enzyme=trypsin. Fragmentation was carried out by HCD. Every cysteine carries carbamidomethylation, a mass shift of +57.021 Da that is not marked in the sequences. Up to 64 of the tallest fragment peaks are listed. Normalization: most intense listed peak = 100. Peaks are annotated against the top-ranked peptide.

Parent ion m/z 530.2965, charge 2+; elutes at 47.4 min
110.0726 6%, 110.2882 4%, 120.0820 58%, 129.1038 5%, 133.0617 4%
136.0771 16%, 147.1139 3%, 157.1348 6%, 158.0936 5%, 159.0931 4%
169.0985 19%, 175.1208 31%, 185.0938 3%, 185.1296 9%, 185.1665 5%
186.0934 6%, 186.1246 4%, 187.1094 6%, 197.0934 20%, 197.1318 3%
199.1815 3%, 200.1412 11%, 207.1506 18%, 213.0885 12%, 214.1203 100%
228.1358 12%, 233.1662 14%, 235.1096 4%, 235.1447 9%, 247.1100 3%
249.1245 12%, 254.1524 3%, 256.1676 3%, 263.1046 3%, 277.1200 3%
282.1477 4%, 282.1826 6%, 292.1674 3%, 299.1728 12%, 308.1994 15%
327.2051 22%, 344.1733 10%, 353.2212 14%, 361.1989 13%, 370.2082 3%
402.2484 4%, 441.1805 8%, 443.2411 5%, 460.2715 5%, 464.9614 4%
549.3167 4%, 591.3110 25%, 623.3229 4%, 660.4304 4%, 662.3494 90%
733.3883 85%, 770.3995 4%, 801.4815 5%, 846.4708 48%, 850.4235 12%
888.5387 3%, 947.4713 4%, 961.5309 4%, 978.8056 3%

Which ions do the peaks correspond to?
int LA-CO	157.1348
y1-NH3+	158.0936
immonium W	159.0931
y1+	175.1208
int LA	185.1296
a2+	186.1246
b2-NH3+	197.0934
int NL-CO	200.1412
b2+	214.1203
int NL	228.1358
int LAA	256.1676
int NLA	299.1728
b3+	327.2051
y2-NH3+	344.1733
y2+	361.1989
int NLAA	370.2082
y3-NH3+	443.2411
y3+	460.2715
y4+	591.3110
y5+	662.3494
y6+	733.3883
y7+	846.4708

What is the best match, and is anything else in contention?
VNLAAMVWR
Confidence in the match: 0.99

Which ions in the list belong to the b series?
b2 and b3.

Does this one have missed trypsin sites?
Zero.

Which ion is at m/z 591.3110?
What appears at m/z 591.3110 is y4+, namely the last 4 residues (MVWR), charge 1+.

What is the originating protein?
SREBP regulating gene protein (SPRING1, Q9H741), residues 2 to 10.